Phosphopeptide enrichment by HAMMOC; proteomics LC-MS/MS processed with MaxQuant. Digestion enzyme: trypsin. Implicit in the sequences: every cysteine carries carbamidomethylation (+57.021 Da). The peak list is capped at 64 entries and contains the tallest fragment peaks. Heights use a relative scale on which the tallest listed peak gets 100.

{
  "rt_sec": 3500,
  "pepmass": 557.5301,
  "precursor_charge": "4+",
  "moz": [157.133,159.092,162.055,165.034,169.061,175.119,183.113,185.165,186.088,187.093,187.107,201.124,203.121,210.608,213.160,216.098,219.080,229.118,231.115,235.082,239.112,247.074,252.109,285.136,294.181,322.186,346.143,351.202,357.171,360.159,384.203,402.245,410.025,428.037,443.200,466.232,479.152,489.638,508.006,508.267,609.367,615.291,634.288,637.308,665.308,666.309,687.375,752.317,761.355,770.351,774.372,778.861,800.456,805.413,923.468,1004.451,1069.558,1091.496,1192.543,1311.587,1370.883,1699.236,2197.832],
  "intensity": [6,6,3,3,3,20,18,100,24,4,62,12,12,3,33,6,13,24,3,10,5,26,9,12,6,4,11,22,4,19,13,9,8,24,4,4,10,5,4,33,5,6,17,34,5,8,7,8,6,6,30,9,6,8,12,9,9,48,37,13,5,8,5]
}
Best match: IVLDMVLNHTSTEHEWFR - high, 99%
Mods: none; Calculated monoisotopic mass: 2226.0892 Da; Precursor error: +1.0 ppm; Explained intensity: 58%; Bond coverage: 11 of 17; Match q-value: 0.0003; Order not shown by the fragments: I1-V2, L3-V6, L7-N8, T12-E13
What each peak is: 175.119 y1 +R; 322.186 y2 +F; 508.267 y3 +W; 637.308 y4 +E; 774.372 y5 +H; 1004.451 y7 +TE; 1091.496 y8 +S; 1192.543 y9 +T; 665.308 y10++ +H; 778.861 y12++ +LN; 213.160 b2 +IV; 443.200 y6-H2O++; 1311.587 y10-H2O; 770.351 y12-NH3++; 185.165 a2; 201.124 int LD-CO; 203.121 int MV-CO; 219.080 int DM-CO; 229.118 int LD; 231.115 int MV; 239.112 int HT; 247.074 int DM; 252.109 int NH; 346.143 int DMV; 360.159 int LDM; 159.092 Imm-W